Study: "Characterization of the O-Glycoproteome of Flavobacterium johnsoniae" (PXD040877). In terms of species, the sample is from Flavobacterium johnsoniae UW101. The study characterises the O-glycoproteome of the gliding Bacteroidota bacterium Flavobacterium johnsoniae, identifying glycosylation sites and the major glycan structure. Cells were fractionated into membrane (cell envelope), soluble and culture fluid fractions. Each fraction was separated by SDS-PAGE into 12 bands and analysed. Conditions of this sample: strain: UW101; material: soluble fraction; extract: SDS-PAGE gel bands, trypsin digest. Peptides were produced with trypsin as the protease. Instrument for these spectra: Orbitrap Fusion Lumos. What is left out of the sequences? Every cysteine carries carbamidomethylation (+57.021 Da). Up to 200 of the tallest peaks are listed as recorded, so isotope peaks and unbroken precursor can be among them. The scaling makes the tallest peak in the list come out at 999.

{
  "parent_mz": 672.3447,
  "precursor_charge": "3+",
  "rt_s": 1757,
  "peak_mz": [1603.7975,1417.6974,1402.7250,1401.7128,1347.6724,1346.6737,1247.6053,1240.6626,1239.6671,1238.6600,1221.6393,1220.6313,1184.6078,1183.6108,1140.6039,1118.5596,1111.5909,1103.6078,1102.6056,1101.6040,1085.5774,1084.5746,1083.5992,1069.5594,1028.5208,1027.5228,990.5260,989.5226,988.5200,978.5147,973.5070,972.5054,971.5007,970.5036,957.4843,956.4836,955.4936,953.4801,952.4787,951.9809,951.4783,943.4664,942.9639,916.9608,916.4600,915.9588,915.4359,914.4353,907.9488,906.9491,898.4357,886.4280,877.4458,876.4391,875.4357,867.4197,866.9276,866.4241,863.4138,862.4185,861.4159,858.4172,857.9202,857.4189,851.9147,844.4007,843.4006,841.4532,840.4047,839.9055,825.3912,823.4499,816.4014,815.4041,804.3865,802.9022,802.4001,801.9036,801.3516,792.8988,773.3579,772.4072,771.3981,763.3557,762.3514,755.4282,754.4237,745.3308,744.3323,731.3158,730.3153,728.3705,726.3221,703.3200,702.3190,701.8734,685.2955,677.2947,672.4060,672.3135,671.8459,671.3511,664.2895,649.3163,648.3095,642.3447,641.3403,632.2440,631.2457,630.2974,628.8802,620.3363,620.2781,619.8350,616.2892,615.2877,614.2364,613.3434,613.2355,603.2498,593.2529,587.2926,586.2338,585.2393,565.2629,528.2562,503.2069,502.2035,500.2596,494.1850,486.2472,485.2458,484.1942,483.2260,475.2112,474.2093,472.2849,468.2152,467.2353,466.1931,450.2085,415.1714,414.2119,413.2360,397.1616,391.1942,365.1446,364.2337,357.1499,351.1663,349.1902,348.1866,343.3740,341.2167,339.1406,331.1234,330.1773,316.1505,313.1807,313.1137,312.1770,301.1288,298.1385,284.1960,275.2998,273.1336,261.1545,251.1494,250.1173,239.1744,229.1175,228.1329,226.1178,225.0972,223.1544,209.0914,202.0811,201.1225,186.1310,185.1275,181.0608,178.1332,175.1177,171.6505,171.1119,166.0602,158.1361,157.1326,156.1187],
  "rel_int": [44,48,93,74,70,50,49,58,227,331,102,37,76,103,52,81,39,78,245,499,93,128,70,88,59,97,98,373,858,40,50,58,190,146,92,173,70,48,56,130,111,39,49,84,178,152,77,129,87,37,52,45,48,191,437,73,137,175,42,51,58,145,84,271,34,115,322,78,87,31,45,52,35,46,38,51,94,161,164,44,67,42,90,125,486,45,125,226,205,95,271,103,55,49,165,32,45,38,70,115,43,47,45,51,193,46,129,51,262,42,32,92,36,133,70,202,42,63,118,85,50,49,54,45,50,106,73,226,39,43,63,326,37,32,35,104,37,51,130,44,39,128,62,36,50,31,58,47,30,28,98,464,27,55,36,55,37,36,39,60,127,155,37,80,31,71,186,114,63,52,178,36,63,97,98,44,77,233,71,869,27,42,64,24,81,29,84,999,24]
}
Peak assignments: 157.13: a2, 185.13: b2, 988.52: y8, 1101.60: y9, 762.35: y6, 348.19: y3, 875.44: y7, 989.52: y8 13C, 1238.66: y10, 485.25: y4, 857.42: y7-H2O, 1102.61: y9 13C, 201.12: internal VE-CO, 1239.67: y10 13C, 745.33: y6-NH3, 502.20: internal SNYH, 648.31: y5, 876.44: y7 13C, 971.50: y8-NH3, 261.15: y2, 916.46: y15^2+ 13C, 229.12: internal VE, 866.42: y14^2+, 801.90: y13^2+, 301.13: internal YH, 915.96: y15^2+, 970.50: y8-H2O, 858.42: y7-H2O 13C, 866.93: y14^2+ 13C, 619.84: y10^2+, 951.98: y16^2+ 13C, 467.24: y4-H2O, 914.44: b8, 1084.57: y9-NH3, 415.17: internal NYH, 763.36: y6 13C, 251.15: internal HI, 951.48: y16^2+, 528.26: internal NYHI, 1221.64: y10-NH3, 223.15: internal HI-CO, 990.53: y8 13C2, 349.19: y3 13C, 1027.52: b9, 225.10: internal HS, 802.40: y13^2+ 13C, 1085.58: y9-NH3 13C, 1402.73: y11 13C, 620.34: y10^2+ 13C, 158.14: a2 13C, 916.96: y15^2+ 13C2, 171.11: internal AV, 284.20: b3, 1103.61: y9 13C2, 915.44: b8 13C, 202.08: internal SN, 1401.71: y11, 503.21: internal SNYH 13C, 186.13: b2 13C, 273.13: internal YH-CO, 1083.60: y9-H2O, 486.25: y4 13C, 414.21: internal YHI, 313.11: internal ESN-H2O, 1028.52: b9 13C, 972.51: y8-NH3 13C, 365.14: internal SNY, 1240.66: y10 13C2, 952.48: y16^2+ 13C2, 341.22: internal LIN, 331.12: internal ESN, 1140.60: b10, 649.32: y5 13C, 468.22: y4-NH3, 802.90: y13^2+ 13C2, 973.51: y8-NH3 13C2, 942.96: y16-NH3^2+, 877.45: y7 13C2, 364.23: internal HIL, 792.90: y13-H2O^2+, 494.19: internal ESNY, 630.30: y5-H2O, 943.47: y16-NH3^2+ 13C, 298.14: internal VES-H2O, 330.18: y3-H2O, 906.95: y15-H2O^2+, 339.14: internal HSN, 316.15: internal VES, 228.13: internal IN, 413.24: b4, 391.19: internal INY
Peptide matches:
* LAVESNYHILINYHSNK (0.99)
Modified residues: none
Chemical formula: C91H139N25O27
Mass error: -7.4 ppm
Matched intensity: 67%
Backbone bonds with an ion: 14 of 16
From protein: Short-chain dehydrogenase/reductase SDR (Fjoh_1107, A5FKY1)
Residues: 21-37
Observed mass: 2014.012 Da
Residues whose order the peaks leave open: S5-N6, N16-K17